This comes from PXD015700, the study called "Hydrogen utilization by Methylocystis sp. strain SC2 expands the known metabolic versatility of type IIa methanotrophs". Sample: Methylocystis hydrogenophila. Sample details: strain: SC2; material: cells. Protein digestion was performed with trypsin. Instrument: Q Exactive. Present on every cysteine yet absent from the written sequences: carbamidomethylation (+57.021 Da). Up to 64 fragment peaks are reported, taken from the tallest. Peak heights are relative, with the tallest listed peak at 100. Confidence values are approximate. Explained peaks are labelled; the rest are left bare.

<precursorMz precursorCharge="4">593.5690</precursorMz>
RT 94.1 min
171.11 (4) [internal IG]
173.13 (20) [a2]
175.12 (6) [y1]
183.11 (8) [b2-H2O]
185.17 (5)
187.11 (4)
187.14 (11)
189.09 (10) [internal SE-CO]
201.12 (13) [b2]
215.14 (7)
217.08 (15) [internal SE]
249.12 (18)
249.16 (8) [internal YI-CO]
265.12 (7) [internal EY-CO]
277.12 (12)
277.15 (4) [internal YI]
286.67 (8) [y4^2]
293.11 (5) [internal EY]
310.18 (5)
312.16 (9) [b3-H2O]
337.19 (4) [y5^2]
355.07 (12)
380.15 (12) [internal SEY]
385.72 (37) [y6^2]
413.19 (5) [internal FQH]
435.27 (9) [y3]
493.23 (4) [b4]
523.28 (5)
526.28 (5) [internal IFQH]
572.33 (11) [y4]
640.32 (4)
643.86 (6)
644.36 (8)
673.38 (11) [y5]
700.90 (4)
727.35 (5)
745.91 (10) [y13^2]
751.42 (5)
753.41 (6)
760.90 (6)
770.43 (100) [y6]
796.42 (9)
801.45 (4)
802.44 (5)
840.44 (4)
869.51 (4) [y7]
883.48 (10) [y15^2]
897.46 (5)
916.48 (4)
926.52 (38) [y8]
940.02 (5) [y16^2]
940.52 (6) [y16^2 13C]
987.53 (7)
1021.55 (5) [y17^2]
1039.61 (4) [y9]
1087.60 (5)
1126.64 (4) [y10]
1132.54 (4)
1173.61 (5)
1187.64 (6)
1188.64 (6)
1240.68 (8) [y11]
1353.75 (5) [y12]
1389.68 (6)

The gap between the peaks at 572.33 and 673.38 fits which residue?
Observed 101.05, residue mass 101.05, matched to threonine (T).

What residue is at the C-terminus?
Arginine, i.e. R.

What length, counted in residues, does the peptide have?
The peptide has 20 residues.

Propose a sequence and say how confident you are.
* ISEYIFQHLNSIGVPTHFIR: 0.99

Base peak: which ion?
m/z 770.43 = y6; the last 6 residues (PTHFIR), charge 1+.

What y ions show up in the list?
y1, y3, y4, y5, y6, y7, y8, y9, y10, y11, y12, y13, y15, y16 and y17.

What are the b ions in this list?
b2 and b4.

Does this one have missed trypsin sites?
Missed cleavages: none.